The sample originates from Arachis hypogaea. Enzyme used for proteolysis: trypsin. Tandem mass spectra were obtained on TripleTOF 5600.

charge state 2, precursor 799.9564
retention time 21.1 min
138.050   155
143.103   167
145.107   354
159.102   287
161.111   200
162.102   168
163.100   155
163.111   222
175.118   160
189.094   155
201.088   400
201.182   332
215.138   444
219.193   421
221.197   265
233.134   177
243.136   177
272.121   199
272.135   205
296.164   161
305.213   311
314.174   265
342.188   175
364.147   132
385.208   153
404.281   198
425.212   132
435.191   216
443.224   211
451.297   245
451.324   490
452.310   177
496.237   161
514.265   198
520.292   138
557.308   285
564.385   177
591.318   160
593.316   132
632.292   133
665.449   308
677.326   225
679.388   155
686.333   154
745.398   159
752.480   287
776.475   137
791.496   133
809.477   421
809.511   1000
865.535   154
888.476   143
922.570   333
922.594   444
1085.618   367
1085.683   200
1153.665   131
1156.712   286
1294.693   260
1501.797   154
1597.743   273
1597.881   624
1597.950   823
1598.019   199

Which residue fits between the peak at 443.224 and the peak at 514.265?
The spacing of 71.041 matches alanine (A), whose residue mass is 71.037.

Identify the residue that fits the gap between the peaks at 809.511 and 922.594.
Gap: 113.083 | Match: leucine or isoleucine (L/I) | Residue mass: 113.084

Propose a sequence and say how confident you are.
EIAEAYLGSTIK(itraq8)
Match probability: 0.99

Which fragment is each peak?
* 215.14 = a2
* 243.14 = b2
* 296.16 = b3-H2O
* 305.21 = cleaved tag
* 314.17 = b3
* 425.21 = b4-H2O
* 435.19 = internal AEAY
* 443.22 = b4
* 451.32 = y1
* 496.24 = b5-H2O
* 514.27 = b5
* 665.45 = y3
* 677.33 = b6
* 752.48 = y4
* 791.50 = y5-H2O
* 809.51 = y5
* 922.59 = y6
* 1156.71 = y8

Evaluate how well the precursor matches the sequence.
+7.0 ppm, based on a calculated m/z of 799.9508.

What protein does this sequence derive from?
Heat shock cognate 70 kDa protein (Ahy_B03g068396, A0A445A9Y6), residues 141 to 152.

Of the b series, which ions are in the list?
b2, b3, b4, b5 and b6.

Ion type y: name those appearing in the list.
y1, y3, y4, y5, y6 and y8.